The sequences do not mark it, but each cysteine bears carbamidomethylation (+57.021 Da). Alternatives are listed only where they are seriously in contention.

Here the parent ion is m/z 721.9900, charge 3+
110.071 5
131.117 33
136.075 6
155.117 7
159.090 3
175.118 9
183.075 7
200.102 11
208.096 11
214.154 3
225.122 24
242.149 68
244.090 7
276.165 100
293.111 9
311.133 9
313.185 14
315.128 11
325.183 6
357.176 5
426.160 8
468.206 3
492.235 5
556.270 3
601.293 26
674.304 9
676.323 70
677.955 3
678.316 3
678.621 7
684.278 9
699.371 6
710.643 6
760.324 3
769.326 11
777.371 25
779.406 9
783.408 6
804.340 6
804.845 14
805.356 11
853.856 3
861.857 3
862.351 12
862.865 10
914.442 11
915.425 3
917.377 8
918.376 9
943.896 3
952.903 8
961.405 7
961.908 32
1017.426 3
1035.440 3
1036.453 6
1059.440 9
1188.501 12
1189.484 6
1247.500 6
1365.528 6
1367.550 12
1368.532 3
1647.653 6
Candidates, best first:
  LQAQ[Deamidated]DAGIYECHTPSTDTR: 75%
  LQAQDAGIYECHTPSTDTR picked at isotope +1: 20%
Protein match: Immunoglobulin superfamily member 8 (IGSF8, Q969P0); Protein positions: 117-135; Protein's organism: Homo sapiens; Measured neutral mass: 2162.948 Da
Fragment annotation (top candidate):
110.07 imm(H)
136.08 imm(Y)
175.12 y1
200.10 QA internal
214.15 a2
225.12 b2-NH3
242.15 b2
244.09 DAG internal
276.17 y2
293.11 YE internal
313.19 b3
357.18 DAGI internal
492.24 y4
676.32 y6
760.32 y13-NH3++
777.37 y7
917.38 y16-H2O++
952.90 y17-H2O++
961.91 y17++
1017.43 y18-NH3++

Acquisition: The sample under study is from Homo sapiens. Enzyme used for proteolysis: trypsin. The technique used to fragment the peptides was HCD.